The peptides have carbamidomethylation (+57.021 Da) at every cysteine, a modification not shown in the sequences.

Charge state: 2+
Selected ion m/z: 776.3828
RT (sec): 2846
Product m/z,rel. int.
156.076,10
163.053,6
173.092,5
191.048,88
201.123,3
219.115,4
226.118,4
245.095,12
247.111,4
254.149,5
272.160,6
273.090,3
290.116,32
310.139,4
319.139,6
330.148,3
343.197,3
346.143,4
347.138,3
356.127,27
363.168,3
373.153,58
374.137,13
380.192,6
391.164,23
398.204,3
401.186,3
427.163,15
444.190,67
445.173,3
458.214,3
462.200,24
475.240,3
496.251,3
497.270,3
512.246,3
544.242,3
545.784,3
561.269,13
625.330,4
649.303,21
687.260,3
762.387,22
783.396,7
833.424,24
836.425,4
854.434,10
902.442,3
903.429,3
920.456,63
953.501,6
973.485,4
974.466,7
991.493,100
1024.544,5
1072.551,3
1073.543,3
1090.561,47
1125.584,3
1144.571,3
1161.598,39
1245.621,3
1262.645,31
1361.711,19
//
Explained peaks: 156.076 y1 | 319.139 y2 | 475.240 y3 | 649.303 y5 | 762.387 y6 | 833.424 y7 | 920.456 y8 | 991.493 y9 | 496.251 y9++ | 1090.561 y10 | 545.784 y10++ | 1161.598 y11 | 1262.645 y12 | 1361.711 y13 | 191.048 b1 | 290.116 b2 | 391.164 b3 | 462.200 b4 | 561.269 b5 | 458.214 y3-NH3 | 902.442 y8-H2O | 903.429 y8-NH3 | 973.485 y9-H2O | 974.466 y9-NH3 | 1072.551 y10-H2O | 1073.543 y10-NH3 | 1144.571 y11-NH3 | 1245.621 y12-NH3 | 226.118 b2-CH4SO | 373.153 b3-H2O | 398.204 b4-CH4SO | 444.190 b4-H2O | 497.270 b5-CH4SO | 163.053 a1 | 363.168 a3 | 173.092 internal TA | 201.123 internal VT | 254.149 internal VTA-H2O | 272.160 internal VTA | 343.197 internal TAVA
Top candidate: [Carbamyl]-M[Oxidation]VTAVASALSSRYH
Reliability: confident, 99%
Elemental formula: C65H106N20O22S
Precursor error: -0.1 ppm
Intensity explained: 83%
Backbone bonds with an ion: 12 of 13
Protein match: Hemoglobin subunit gamma-1 (HBG1, P69891)
Position in protein: 134-147
Measured neutral mass: 1550.751 Da
Stretches of unproven order: none

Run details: Sample: Homo sapiens. Recorded for this sample: clinical group: histologically normal; time: fetal; material: testis; extract: basic reversed-phase peptide fractionation; method: basic reversed-phase fractionation, LTQ Orbitrap Elite; fraction: 03. Note that fragmentation was by HCD.